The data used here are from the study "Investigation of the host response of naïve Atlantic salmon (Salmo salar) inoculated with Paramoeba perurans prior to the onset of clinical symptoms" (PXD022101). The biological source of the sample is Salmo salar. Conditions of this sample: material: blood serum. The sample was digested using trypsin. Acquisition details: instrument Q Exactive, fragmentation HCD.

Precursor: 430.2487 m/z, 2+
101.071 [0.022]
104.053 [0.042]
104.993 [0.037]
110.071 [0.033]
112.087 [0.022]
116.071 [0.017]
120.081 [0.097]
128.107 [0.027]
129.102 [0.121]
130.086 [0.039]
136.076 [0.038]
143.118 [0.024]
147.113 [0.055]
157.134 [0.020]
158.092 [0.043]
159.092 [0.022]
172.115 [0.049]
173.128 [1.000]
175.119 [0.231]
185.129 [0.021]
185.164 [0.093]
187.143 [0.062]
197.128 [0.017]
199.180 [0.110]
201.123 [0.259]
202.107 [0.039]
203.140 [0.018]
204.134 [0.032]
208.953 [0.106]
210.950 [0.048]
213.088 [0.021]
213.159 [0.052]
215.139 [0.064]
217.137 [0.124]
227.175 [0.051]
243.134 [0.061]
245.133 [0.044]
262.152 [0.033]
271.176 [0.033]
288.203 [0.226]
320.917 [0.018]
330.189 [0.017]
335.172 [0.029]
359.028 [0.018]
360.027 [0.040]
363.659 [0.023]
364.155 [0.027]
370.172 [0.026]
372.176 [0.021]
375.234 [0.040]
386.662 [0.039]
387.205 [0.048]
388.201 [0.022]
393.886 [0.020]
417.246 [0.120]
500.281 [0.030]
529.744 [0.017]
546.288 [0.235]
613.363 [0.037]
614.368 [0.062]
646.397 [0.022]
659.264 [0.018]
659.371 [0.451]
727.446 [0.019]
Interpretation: SLLEELR
ID confidence: very low, 30%
Lower-ranked matches: SIIEELR (very low, 30%); SLLEEIR (very low, 30%)
Neutral mass: 858.483 Da
Marked peaks (top candidate): immonium R-NH3 112.087, y1-NH3 158.092, a2 173.128, y1 175.119, LL-CO internal 199.180, b2 201.123, LE-CO internal 215.139, LL internal 227.175, LE internal 243.134, y2-NH3 271.176, y2 288.203, y5^2+ 330.189, LEE internal 372.176, y3 417.246, y4 546.288, y5 659.371